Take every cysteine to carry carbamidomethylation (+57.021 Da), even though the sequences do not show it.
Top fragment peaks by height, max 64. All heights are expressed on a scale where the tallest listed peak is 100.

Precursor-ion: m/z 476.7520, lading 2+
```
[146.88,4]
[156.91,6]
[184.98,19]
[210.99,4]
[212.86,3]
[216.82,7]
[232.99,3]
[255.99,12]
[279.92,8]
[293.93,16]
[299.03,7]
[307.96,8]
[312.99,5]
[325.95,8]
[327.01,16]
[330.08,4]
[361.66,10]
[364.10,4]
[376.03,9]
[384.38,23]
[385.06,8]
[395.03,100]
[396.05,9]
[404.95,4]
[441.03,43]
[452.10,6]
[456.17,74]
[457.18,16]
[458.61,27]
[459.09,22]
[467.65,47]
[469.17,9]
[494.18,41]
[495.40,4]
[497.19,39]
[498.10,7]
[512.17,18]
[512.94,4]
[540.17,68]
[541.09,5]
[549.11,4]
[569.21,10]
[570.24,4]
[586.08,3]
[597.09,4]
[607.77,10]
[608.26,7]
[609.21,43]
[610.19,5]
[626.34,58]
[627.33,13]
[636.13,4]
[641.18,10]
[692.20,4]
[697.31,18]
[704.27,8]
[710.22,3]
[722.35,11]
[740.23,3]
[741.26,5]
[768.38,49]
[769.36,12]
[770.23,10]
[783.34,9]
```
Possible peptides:
- ETLDVTFK | 85%
PTMs: none | Elemental formula: C43H69N9O15 | Precursor error: -2.0 ppm | Matched intensity: 43% | Bond coverage: 6 of 7 | Precursor neutral mass: 951.489 Da | Order taken from the database: E1-T2
Marked peaks:
* 146.88 = y1
* 293.93 = y2
* 395.03 = y3
* 494.18 = y4
* 609.21 = y5
* 722.35 = y6
* 361.66 = y6^2
* 459.09 = b4
* 704.27 = y6-H2O
* 441.03 = b4-H2O
* 540.17 = b5-H2O
* 641.18 = b6-H2O
* 467.65 = precursor-H2O^2
* 396.05 = y3+i
* 541.09 = b5-H2O+i
* 610.19 = y5+i

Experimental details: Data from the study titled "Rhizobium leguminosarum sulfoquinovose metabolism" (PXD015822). Organism of origin: Rhizobium cf. leguminosarum. Sample details: material: whole cell lysate; treatment: sulfoquinovose. Digestion: trypsin. Fragment spectra were generated by CID and measured on LTQ Orbitrap Elite. Fragments were measured at unit resolution, so match them within 0.5 m/z.